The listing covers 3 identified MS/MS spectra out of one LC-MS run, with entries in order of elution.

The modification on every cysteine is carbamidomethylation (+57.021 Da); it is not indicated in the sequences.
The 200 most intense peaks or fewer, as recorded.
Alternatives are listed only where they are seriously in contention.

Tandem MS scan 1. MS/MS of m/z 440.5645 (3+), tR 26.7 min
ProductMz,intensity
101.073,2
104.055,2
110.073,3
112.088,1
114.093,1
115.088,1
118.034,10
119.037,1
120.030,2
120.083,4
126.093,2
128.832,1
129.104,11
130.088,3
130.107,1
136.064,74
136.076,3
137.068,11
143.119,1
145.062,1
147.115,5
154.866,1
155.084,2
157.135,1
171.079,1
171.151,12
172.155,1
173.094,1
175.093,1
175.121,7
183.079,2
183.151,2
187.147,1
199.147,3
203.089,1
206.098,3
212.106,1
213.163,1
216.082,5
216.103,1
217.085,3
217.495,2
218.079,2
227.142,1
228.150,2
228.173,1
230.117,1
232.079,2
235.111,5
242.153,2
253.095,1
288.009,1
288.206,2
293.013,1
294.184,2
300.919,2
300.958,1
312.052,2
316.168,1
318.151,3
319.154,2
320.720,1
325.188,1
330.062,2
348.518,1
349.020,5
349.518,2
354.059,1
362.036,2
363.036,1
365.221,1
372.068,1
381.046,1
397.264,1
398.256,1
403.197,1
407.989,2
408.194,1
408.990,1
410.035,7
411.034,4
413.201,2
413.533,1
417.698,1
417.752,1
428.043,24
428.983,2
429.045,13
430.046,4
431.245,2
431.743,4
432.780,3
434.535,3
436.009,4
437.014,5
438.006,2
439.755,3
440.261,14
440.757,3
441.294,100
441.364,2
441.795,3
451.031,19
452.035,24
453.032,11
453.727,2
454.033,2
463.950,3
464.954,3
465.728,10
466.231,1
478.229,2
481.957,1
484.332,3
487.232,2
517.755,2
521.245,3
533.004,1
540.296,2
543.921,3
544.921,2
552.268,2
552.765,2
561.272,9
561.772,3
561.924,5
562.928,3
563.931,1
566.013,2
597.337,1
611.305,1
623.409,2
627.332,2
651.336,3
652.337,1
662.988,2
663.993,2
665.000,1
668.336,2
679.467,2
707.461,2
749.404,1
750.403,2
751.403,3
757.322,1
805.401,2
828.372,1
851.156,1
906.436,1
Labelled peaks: H immonium (110.07) | F immonium (120.08) | y1-H2O (129.10) | y1-NH3 (130.09) | y1-H2O 13C (130.11) | y1 (147.12) | a2 (171.15) | a2 13C (172.16) | b2 (199.15) | y2 (294.18) | b4-H2O (325.19) | y3 (365.22) | y7++ (403.20) | y8++ (453.73) | b10++ (478.23) | y10++ (517.76) | y11-H2O++ (552.27) | y11-H2O++ 13C (552.77) | y11++ (561.27) | y11++ 13C (561.77) | y6 (668.34) | y7 (805.40) | y8 (906.44)
Candidate: VVSGATHSSEAFK (prob. 0.90)
Calculated monoisotopic mass: 1318.6517 Da | Mass error: +15.1 ppm | Share of listed intensity explained: 12% | Cleavages seen: 8 of 12 | Protein: Extracellular electron transfer flavoprotein PplA (pplA, A0AAW9K6Z1) | Residues the ladder does not order: G4-A5, S8-E10

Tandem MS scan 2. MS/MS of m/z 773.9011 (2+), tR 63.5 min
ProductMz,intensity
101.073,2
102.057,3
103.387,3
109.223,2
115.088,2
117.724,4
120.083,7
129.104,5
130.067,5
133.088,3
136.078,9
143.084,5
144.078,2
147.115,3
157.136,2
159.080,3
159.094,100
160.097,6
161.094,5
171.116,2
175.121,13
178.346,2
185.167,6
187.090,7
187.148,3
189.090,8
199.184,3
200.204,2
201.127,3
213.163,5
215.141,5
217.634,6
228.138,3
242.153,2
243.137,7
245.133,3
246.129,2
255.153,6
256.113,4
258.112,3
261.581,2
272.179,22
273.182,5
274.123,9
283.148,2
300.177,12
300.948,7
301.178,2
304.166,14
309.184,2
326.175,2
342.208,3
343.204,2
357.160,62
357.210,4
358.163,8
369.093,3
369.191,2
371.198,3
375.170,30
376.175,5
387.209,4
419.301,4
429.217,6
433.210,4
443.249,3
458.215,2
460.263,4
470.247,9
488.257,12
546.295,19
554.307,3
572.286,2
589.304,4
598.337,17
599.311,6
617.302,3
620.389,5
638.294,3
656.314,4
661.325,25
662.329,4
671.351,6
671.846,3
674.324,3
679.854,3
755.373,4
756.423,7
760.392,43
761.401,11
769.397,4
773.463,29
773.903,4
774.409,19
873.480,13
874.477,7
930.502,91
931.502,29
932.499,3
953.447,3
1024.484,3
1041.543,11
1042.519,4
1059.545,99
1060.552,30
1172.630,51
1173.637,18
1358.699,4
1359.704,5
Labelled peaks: E immonium (102.06) | W immonium (159.09) | W immonium 13C (160.10) | a2 (161.09) | int GL (171.12) | y1 (175.12) | int LV-CO (185.17) | b2 (189.09) | int LV (213.16) | int LE-CO (215.14) | int LE (243.14) | int SW-H2O (256.11) | int WL-CO (272.18) | int WL-CO 13C (273.18) | int SW (274.12) | int WL (300.18) | int WL 13C (301.18) | y2 (304.17) | b3-H2O (357.16) | int DLE (358.16) | b3 (375.17) | b3 13C (376.18) | int SWL (387.21) | int WLE (429.22) | y3 (433.21) | a4 (460.26) | b4-H2O (470.25) | b4 (488.26) | y4 (546.30) | a5 (589.30) | b5 (617.30) | b6-H2O (656.31) | y5 (661.33) | y5 13C (662.33) | y11-NH3++ (671.35) | b6 (674.32) | y11++ (679.85) | y6 (760.39) | y6 13C (761.40) | b7-H2O (769.40) | parent++ (773.90) | y7 (873.48) | y7 13C (874.48) | y8 (930.50) | y8 13C (931.50) | y8 13C2 (932.50) | y9-H2O (1041.54) | y9-NH3 (1042.52) | y9 (1059.55) | y9 13C (1060.55) | y10 (1172.63) | y10 13C (1173.64)
Candidate: TSWLEGLVDLEER (prob. 0.99)
Calculated monoisotopic mass: 1545.7675 Da | Mass error: +13.0 ppm | Share of listed intensity explained: 77% | Cleavages seen: 11 of 12 | Protein: FAD-dependent oxidoreductase (RAK27_10280, A0AAW9K4C9) | Residues the ladder does not order: T1-S2

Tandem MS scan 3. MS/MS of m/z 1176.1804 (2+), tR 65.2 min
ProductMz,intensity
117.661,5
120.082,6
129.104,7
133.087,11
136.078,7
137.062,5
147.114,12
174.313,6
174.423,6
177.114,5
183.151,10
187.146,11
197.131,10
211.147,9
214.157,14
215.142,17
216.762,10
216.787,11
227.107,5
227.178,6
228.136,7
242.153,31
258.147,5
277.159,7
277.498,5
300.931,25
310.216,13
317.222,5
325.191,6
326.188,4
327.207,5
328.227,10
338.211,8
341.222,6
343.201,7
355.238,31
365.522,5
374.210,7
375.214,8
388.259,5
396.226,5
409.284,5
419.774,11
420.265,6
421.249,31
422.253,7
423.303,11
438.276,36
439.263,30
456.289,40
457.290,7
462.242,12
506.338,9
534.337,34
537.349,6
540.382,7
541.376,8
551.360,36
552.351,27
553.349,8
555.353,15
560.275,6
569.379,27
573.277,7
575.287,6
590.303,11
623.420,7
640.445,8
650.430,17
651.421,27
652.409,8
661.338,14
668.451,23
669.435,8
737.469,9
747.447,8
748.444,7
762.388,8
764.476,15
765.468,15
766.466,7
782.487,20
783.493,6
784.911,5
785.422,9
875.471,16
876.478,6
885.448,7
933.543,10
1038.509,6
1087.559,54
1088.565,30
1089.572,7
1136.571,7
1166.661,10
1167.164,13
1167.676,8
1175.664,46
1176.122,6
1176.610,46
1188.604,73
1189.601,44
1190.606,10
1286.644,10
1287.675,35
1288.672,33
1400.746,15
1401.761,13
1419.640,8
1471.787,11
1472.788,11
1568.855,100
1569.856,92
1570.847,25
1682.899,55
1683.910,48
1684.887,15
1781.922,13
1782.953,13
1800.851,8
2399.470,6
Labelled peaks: y1-H2O (129.10) | y1 (147.11) | int LT-CO (187.15) | int LT-H2O (197.13) | a2 (214.16) | int LT (215.14) | int LL (227.18) | b2 (242.15) | y2-H2O (258.15) | int LLT-H2O (310.22) | int LVN (327.21) | int LLT (328.23) | b3-NH3 (338.21) | b3 (355.24) | int NPAL (396.23) | b4-H2O (438.28) | b4-NH3 (439.26) | b4 (456.29) | b4 13C (457.29) | y3 (462.24) | a5 (541.38) | b5-H2O (551.36) | b5-NH3 (552.35) | b5 (569.38) | y4-NH3 (573.28) | y4 (590.30) | a6 (640.45) | b6-H2O (650.43) | b6-NH3 (651.42) | y5 (661.34) | b6 (668.45) | y6 (762.39) | b7-H2O (764.48) | b7-NH3 (765.47) | b7-NH3 13C (766.47) | b7 (782.49) | b7 13C (783.49) | y7 (875.47) | y7 13C (876.48) | b9-NH3 (933.54) | y9 (1087.56) | y9 13C (1088.57) | y9 13C2 (1089.57) | parent-H2O++ (1166.66) | parent-H2O++ 13C (1167.16) | parent-H2O++ 13C2 (1167.68) | parent++ (1175.66) | y10 (1188.60) | y10 13C (1189.60) | y10 13C2 (1190.61) | y11 (1287.68) | y11 13C (1288.67) | y12 (1400.75) | y12 13C (1401.76) | y13 (1471.79) | y13 13C (1472.79) | y14 (1568.86) | y14 13C (1569.86) | y14 13C2 (1570.85) | y15 (1682.90) | y15 13C (1683.91)
Candidate: QLLTLVNPALVTPDLTAQWEK isolated at M+1 (prob. 0.99)
Calculated monoisotopic mass: 2349.2944 Da | Share of listed intensity explained: 71% | Cleavages seen: 17 of 20 | Protein: DNA topoisomerase (RAK27_06545, A0AAW9JPC2) | Residues the ladder does not order: Q1-L2, P13-D14, W19-E20

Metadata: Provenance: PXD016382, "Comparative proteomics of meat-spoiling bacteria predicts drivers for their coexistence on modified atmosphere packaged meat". The sample: material: bacterial cells; medium: meat simulation medium; time: exponential growth phase. Enzymatic digestion was performed using trypsin. For these measurements the instrument was Q Exactive HF-X and fragmentation was done by HCD.